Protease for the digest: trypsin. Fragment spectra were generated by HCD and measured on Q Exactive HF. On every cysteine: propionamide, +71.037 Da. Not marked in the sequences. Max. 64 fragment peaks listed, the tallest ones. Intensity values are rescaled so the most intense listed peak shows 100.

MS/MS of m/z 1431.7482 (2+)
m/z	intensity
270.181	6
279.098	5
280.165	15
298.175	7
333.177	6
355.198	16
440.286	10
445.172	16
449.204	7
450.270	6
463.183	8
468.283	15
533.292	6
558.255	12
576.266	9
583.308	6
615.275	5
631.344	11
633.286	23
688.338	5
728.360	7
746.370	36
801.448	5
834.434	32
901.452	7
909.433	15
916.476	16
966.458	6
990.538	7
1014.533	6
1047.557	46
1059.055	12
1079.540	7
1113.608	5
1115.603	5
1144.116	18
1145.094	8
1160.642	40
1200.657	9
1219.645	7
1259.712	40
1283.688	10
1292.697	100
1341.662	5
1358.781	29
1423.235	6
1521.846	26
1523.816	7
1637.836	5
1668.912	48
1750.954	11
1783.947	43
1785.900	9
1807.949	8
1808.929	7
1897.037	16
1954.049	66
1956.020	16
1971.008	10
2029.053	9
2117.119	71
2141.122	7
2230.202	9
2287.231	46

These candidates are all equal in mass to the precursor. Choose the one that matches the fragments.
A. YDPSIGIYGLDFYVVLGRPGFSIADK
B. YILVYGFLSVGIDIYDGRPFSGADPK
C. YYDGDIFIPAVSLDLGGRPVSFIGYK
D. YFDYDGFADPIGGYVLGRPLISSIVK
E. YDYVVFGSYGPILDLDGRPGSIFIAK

Best fit: A
b and y ion matches: 30 for A, 1 for B, 2 for C, 0 for D and 3 for E.

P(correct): 99%
Ion assignments: internal-VLG at 270.181, b2 at 279.098, internal-PSI-18 at 280.165, internal-PSI at 298.175, y3 at 333.177, internal-PSIG at 355.198, b4-18 at 445.172, internal-YGLD at 449.204, b4 at 463.183, internal-PSIGI at 468.283, y5 at 533.292, b5-18 at 558.255, b5 at 576.266, b6-18 at 615.275, internal-PSIGIY at 631.344, b6 at 633.286, b7-18 at 728.360, b7 at 746.370, y8 at 834.434, b8 at 909.433, b9 at 966.458, y9 at 990.538, y10 at 1047.557, y19^2 at 1059.055, b10 at 1079.540, y20^2 at 1115.603, y21^2 at 1144.116, y11 at 1160.642, y22^2 at 1200.657, y12 at 1259.712, y24-18^2 at 1283.688, y24^2 at 1292.697, y13 at 1358.781, p-17^2 at 1423.235, y14 at 1521.846, y15 at 1668.912, y16 at 1783.947, y17 at 1897.037, y18 at 1954.049, b18 at 2029.053, y19 at 2117.119, y20 at 2230.202, y21 at 2287.231